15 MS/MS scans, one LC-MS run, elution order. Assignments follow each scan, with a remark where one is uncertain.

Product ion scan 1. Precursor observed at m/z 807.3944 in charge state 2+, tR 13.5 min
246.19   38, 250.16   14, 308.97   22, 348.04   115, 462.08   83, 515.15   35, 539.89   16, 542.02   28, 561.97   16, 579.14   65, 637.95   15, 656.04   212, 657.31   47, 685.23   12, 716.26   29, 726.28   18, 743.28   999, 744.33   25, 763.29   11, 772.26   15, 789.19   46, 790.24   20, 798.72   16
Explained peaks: 743.28 y13^2+
Putative peptide: KKGTADEEHEVQDK (prob. 60%)

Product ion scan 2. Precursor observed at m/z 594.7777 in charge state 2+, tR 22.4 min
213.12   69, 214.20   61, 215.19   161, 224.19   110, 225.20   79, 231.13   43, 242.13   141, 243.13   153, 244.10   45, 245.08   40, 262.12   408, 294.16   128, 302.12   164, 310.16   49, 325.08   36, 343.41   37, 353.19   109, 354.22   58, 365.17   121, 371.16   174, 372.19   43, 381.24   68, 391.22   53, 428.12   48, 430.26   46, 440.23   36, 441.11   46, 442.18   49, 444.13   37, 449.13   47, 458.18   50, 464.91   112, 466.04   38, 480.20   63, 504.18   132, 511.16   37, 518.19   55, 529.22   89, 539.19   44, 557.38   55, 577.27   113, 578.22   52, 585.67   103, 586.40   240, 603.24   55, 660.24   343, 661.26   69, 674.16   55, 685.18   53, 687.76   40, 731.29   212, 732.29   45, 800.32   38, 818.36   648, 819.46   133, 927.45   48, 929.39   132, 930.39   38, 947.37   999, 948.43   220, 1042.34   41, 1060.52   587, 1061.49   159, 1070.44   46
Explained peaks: 310.16 y2 +YK, 381.24 y3 +A, 518.19 y4 +H, 818.36 y8, 243.13 b2 +(-17.03)-QM, 371.16 b3 +Q, 428.12 b4 +G, 1042.34 b10, 929.39 y9-NH3, 464.91 y9-H2O^2+, 1060.52 y10-NH3, 353.19 b3-H2O, 215.19 a2, 585.67 p-H2O^2+, 372.19 b3 13C, 819.46 y8 13C, 930.39 y9-NH3 13C, 1061.49 y10-NH3 13C
Putative peptide: (-17.03)-QMQGSGVHAYK (prob. 95%)

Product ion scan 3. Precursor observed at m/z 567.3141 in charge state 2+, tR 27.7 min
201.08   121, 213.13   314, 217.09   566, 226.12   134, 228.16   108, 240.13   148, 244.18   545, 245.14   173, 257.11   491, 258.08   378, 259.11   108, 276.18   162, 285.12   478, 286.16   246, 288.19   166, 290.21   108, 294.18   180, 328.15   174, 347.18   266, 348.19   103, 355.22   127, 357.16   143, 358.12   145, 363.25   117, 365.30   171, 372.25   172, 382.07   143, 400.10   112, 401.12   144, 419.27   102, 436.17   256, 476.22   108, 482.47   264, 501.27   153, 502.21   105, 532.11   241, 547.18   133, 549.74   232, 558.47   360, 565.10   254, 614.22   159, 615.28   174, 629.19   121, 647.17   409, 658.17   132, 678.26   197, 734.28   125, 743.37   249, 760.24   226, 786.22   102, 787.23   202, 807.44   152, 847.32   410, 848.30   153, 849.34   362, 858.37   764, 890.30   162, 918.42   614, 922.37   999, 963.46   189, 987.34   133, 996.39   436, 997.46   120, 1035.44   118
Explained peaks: 244.18 y2 +PK, 615.28 y5 +LEE, 963.46 y8 +GYK, 482.47 y8^2+, 228.16 b3 +GLG, 890.30 b8, 987.34 b9 +P, 226.12 y2-H2O, 355.22 y3-H2O, 501.27 b5-H2O, 743.37 y6 or b7-H2O, 558.47 p-H2O^2+
Putative peptide: GLGYKLEEPK (prob. 90%)

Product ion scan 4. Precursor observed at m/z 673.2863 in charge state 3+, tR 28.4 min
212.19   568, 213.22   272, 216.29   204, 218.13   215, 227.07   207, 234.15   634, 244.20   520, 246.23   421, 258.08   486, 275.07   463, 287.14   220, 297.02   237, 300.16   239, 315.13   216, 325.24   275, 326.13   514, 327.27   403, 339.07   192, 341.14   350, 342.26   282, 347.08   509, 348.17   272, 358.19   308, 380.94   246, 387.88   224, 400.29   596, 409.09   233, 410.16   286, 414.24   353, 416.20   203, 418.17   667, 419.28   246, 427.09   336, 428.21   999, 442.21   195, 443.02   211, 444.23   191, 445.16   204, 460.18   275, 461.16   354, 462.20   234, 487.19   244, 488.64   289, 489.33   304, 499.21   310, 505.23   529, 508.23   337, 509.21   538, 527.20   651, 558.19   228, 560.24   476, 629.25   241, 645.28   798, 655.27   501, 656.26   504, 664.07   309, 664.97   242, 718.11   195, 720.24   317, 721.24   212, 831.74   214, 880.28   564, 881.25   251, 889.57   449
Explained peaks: 234.15 y2 +SK, 347.08 y3 +I, 505.23 y5 +SA, 720.24 y7 +SQ, 880.28 y8 +C(+57.02), 258.08 b3 +SGL, 488.64 b9^2+, 418.17 y4 or b4, 487.19 y5-H2O or a5, 881.25 y8 13C
Putative peptide: SGLC(+57.02)PENC(+57.02)GYC(+57.02)SQSAISK (prob. 90%)

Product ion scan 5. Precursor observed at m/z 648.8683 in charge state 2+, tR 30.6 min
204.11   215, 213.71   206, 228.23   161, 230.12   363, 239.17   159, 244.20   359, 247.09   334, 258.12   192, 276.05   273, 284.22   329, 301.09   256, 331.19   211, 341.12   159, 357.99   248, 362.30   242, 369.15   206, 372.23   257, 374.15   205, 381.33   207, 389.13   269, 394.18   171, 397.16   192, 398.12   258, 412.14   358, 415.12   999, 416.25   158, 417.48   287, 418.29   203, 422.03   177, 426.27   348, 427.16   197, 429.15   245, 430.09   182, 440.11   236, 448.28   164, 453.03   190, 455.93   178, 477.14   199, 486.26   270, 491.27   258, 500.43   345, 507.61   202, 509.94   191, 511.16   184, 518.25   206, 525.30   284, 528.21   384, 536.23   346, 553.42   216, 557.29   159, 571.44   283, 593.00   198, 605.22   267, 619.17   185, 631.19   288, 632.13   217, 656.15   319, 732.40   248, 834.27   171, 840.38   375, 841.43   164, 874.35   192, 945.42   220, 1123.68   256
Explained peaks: 204.11 y2 +GK, 415.12 y4 +PN, 656.15 y6 +KL, 840.38 y8 +AI, 230.12 b3 +GGD, 357.99 b4 +Q, 301.09 y3-NH3, 397.16 y4-H2O, 398.12 y4-NH3, 341.12 b4-NH3, 440.11 b5-NH3, 429.15 a5, 528.21 y5 or b6, 416.25 y4 13C, 841.43 y8 13C
Putative peptide: GGDQVAIKLPNGK (prob. 99%)

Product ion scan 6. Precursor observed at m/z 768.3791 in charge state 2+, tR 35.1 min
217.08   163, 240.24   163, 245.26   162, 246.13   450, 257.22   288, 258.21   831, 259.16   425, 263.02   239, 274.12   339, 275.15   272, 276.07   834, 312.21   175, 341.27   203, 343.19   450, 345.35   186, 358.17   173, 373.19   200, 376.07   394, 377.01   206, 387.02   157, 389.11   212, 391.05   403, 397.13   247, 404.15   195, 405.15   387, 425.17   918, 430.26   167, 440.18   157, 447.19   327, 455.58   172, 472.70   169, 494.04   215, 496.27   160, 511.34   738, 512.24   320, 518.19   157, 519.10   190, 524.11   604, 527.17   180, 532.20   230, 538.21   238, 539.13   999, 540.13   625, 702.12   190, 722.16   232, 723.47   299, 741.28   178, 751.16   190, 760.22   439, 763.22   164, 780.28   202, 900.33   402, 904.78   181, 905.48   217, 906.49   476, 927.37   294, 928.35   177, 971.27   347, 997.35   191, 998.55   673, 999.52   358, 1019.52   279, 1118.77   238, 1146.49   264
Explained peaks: 276.07 y2 +EK, 391.05 y3 +D, 538.21 y4 +F, 900.33 y8, 997.35 y9 +P, 343.19 b3 +RGE, 440.18 b4 +P, 539.13 b5 +V, 780.28 b8 +PGS, 927.37 b9 +F, 998.55 b10 +A, 373.19 y3-H2O, 763.22 b8-NH3, 928.35 b9 13C, 999.52 b10 13C
Putative peptide: RGEPVPGSFAFDEK (prob. 99%)

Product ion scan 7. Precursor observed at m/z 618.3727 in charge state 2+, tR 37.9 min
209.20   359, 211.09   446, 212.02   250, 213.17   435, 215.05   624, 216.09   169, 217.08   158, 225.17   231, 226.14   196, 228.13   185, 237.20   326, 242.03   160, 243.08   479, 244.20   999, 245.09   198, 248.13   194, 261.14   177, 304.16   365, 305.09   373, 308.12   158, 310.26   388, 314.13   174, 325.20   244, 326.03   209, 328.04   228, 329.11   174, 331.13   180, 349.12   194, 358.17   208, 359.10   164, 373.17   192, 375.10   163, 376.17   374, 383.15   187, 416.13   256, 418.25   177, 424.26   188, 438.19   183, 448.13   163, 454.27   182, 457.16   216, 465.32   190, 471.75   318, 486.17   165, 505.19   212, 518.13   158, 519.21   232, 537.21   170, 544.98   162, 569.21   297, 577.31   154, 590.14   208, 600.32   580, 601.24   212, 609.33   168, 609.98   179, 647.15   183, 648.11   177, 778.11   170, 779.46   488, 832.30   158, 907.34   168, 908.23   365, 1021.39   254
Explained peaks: 248.13 y2 +TK, 349.12 y3 +T, 448.13 y4 +V, 505.19 b5, 600.32 b6-H2O, 609.33 p-H2O^2+, 601.24 b6-H2O 13C
Putative peptide: KAGFTLGIVTTK (prob. 98%)

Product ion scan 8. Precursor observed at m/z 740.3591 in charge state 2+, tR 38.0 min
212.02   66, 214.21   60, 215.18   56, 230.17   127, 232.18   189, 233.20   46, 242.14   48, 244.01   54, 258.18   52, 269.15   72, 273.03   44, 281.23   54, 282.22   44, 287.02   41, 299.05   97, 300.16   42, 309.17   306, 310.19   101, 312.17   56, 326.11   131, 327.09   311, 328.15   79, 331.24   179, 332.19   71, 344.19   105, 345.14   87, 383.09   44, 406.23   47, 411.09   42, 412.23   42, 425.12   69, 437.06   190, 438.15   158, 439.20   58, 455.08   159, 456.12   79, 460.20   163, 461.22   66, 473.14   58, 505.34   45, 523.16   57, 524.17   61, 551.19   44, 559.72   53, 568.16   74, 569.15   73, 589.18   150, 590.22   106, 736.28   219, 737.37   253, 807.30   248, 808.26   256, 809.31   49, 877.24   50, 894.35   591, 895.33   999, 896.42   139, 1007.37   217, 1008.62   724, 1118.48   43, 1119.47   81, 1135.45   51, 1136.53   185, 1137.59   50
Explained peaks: 232.18 y2 +GR, 331.24 y3 +V, 460.20 y4 +E, 589.18 y5 +E, 736.28 y6 +F, 807.30 y7 +A, 894.35 y8 +S, 1007.37 y9 +L, 1135.45 y10 +Q, 244.01 b3 +EGG, 473.14 b5 +TQ, 877.24 y8-NH3, 1118.48 y10-NH3, 327.09 b4-H2O, 455.08 b5-H2O, 568.16 b6-H2O, 461.22 y4 13C
Putative peptide: EGGTQLSAFEEVGR (prob. 99%)

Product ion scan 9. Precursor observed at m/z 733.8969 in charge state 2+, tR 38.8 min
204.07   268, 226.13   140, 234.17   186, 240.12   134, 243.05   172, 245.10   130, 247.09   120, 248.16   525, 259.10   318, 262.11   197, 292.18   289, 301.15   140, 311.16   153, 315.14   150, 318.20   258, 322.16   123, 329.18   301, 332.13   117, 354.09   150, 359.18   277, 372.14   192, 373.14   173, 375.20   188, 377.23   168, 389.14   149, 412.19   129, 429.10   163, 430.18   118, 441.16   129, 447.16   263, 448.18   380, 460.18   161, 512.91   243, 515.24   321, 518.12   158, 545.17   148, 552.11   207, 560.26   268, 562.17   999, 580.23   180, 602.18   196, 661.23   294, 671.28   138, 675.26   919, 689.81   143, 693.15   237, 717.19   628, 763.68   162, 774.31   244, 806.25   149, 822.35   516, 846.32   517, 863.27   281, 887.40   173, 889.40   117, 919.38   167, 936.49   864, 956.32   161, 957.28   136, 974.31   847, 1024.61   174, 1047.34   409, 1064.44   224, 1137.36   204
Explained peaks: 204.07 y2 +GK, 318.20 y3 +N, 447.16 y4 +E, 560.26 y5 +I, 661.23 y6 +T, 774.31 y7 +I, 887.40 y8 +L, 1024.61 y9 +H, 512.91 y9^2+, 259.10 b2 +EE, 372.14 b3 +L, 580.23 b5 +AH, 693.15 b6 +L, 806.25 b7 +I, 301.15 y3-NH3, 429.10 y4-H2O, 354.09 b3-H2O, 562.17 b5-H2O, 675.26 b6-H2O, 889.40 b8-H2O
Putative peptide: EELAHLITIENGK (prob. 99%)

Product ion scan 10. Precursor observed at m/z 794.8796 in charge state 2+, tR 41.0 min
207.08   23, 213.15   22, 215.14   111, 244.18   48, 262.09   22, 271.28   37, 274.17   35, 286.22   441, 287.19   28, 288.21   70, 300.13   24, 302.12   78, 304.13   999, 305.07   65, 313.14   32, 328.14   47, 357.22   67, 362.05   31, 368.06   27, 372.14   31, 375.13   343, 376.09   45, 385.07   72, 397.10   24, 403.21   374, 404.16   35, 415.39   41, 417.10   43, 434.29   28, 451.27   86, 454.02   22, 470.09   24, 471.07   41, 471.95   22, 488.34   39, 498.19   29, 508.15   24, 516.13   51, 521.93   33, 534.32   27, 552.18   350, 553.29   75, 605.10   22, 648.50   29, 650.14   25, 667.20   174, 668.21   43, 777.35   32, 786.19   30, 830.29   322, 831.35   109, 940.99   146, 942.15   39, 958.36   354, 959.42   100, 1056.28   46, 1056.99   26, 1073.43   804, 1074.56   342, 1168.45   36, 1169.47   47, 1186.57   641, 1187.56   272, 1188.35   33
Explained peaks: 288.21 y2 +IR, 451.27 y3 +Y, 552.18 y4 +T, 667.20 y5 +D, 830.29 y6 +Y, 958.36 y7 +Q, 1073.43 y8 +D, 1186.57 y9 +I, 304.13 b3 +TSD, 403.21 b4 +V, 516.13 b5 +I, 534.32 y4-H2O, 1168.45 y9-H2O, 1169.47 y9-NH3, 286.22 b3-H2O, 385.07 b4-H2O, 498.19 b5-H2O, 375.13 a4, 488.34 a5, 404.16 b4 13C, 553.29 y4 13C, 668.21 y5 13C, 831.35 y6 13C, 959.42 y7 13C, 1074.56 y8 13C, 1187.56 y9 13C
Putative peptide: TSDVIDQYDTYIR (prob. 99%)

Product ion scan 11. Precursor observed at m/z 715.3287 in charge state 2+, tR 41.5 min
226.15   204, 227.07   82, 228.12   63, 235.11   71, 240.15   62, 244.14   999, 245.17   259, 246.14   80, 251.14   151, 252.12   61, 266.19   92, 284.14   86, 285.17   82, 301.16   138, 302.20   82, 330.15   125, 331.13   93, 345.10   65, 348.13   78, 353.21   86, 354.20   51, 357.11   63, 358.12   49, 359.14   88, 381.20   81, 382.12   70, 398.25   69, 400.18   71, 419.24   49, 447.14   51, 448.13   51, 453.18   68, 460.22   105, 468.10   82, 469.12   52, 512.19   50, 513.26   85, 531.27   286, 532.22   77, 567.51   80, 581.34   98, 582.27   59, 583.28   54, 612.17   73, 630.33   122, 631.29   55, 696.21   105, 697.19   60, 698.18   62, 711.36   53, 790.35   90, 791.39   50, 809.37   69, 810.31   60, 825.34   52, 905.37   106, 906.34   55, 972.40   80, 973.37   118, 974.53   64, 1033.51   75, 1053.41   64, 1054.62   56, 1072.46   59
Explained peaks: 244.14 y2 +PK, 226.15 y2-H2O, 251.14 a2
Putative peptide: MFEYQMNELPK (prob. 90%)

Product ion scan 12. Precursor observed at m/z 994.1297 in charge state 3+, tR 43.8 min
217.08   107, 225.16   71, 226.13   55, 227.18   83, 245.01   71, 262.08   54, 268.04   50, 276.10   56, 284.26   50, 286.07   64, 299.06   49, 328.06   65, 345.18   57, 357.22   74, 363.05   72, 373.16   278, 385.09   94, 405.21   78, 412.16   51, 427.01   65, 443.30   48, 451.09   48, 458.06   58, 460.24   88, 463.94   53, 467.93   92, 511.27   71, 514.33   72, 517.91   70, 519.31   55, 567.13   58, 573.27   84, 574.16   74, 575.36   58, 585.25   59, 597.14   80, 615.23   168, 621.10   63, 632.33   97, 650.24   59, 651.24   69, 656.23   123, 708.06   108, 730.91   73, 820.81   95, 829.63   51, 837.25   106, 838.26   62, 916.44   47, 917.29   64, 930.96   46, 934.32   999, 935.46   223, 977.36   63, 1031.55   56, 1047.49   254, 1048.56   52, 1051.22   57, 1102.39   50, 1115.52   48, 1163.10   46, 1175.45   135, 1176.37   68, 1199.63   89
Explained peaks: 405.21 y3 +TER, 708.06 y6 +SSE, 837.25 y7 +E, 934.32 y8 +P, 467.93 y8^2+, 1047.49 y9 +L, 1175.45 y10 +Q, 357.22 b4, 615.23 b6 +EE, 1199.63 b11, 916.44 y8-H2O, 597.14 b6-H2O, 820.81 b15-H2O^2+, 838.26 y7 13C, 935.46 y8 13C, 1048.56 y9 13C, 1176.37 y10 13C
Putative peptide: TPSAEEPKEETPFQSFQLPESSETER (prob. 99%)

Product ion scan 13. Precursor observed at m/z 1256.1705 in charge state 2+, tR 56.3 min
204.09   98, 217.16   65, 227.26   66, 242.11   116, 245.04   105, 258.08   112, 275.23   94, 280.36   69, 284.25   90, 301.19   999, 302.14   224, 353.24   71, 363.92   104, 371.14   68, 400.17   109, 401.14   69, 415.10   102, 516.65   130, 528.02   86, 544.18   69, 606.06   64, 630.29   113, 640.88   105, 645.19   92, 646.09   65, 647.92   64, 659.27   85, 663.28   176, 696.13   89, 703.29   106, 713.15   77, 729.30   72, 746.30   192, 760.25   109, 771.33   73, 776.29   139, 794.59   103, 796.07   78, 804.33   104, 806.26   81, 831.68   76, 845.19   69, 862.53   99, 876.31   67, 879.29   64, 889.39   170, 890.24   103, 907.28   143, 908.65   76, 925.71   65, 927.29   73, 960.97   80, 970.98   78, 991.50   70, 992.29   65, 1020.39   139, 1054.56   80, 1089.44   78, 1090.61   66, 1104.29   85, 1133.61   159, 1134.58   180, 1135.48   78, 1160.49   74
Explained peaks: 275.23 y2 +KK, 630.29 y5 +ELL, 729.30 y6 +V, 1133.61 y10, 746.30 y13^2+ +PC(+57.02)T, 876.31 y15^2+ +FL, 245.04 b2 +ML, 415.10 b4 +LG, 544.18 b5 +E, 659.27 b6 +D, 760.25 b7 +T, 907.28 b8 +F, 1020.39 b9 +L, 258.08 y2-NH3, 371.14 y3-NH3, 889.39 b8-H2O, 217.16 a2, 879.29 a8, 1089.44 a10, 890.24 b8-H2O 13C
Putative peptide: MLLGEDTFLPC(+57.02)TPHGIVELLKK (prob. 98%)

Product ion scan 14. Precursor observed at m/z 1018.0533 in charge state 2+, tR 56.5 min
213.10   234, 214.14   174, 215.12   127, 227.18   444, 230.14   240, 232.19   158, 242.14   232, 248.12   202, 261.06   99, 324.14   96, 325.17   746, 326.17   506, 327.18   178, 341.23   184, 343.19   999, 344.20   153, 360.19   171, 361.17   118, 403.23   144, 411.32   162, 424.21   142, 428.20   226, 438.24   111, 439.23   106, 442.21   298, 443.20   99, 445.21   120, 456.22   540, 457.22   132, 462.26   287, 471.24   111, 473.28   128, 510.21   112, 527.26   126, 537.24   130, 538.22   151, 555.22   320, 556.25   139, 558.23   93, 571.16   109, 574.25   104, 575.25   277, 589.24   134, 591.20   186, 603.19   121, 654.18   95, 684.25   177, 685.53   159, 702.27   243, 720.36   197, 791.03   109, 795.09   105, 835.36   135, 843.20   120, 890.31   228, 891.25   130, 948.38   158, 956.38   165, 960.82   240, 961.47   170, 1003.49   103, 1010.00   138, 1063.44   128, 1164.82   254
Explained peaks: 248.12 y2 +TK, 361.17 y3 +I, 462.26 y4 +T, 591.20 y5 +E, 720.36 y6 +E, 961.47 y17^2+, 215.12 b2 +LT, 343.19 b3 +Q, 456.22 b4 +L, 555.22 b5 +V, 230.14 y2-H2O, 445.21 y4-NH3, 574.25 y5-NH3, 325.17 b3-H2O, 438.24 b4-H2O, 537.24 b5-H2O, 538.22 b5-NH3, 428.20 a4, 527.26 a5, 702.27 b6 or y6-H2O, 457.22 b4 13C, 556.25 b5 13C
Putative peptide: LTQLVFIGTDLNEETITK (prob. 99%)

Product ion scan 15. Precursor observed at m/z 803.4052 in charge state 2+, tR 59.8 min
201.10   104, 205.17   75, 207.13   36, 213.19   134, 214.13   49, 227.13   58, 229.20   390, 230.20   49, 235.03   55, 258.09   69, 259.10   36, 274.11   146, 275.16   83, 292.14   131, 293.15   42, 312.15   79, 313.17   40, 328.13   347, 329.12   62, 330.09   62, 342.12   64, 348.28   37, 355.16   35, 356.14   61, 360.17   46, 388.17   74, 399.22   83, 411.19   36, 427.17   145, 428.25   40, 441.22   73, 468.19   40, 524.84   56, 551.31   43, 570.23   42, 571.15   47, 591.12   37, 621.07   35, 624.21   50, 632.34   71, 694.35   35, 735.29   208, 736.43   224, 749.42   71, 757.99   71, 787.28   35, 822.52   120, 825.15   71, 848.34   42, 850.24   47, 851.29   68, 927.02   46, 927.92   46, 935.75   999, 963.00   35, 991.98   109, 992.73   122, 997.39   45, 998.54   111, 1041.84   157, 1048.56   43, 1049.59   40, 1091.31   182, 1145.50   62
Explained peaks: 388.17 y3 +LQK, 551.31 y4 +Y, 735.29 y6 +PS, 997.39 y8 +FD, 205.17 b2 +GF, 292.14 b3 +S, 258.09 y2-NH3, 274.11 b3-H2O
Putative peptide: GFSLGFFDPSYLQK (prob. 90%)

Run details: The sample originates from Bacillus subtilis subsp. subtilis NCIB 3610 = ATCC 6051 = DSM 10. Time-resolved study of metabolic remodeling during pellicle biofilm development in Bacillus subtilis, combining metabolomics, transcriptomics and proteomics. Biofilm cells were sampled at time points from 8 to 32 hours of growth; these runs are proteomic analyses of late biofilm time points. Conditions of this sample: strain: NCIB 3610; material: pellicle biofilm cells; time: 32 h. Proteolysis: trypsin. The technique used to fragment the peptides was HCD. Fragments were measured at unit resolution, so match them within 0.5 m/z.